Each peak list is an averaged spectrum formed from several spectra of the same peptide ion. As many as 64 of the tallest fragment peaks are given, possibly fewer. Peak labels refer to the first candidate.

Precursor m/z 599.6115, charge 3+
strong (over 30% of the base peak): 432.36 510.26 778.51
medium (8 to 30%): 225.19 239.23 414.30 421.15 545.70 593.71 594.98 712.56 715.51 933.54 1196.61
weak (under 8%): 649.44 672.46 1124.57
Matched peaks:
432.36 y4
594.98 y10²⁺
778.51 y13²⁺
545.70 b10²⁺
414.30 y4-H2O
933.54 y8-NH3
225.19 b3-NH3
593.71 parent-H2O³⁺
Peptide call: VAADHDTHQDFQPTSK (90%)
Modified residues: none
Elemental formula: C76H113N23O28
Monoisotopic mass: 1795.8125 Da
Intensity explained: 63%
Stretches of unproven order: V1-A3, D4-D6, T7-D10, F11-Q12, P13-K16

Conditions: The sample was sourced from Zea mays. The experiment used HCD for fragmentation. Fragment m/z values are accurate only to about 0.5.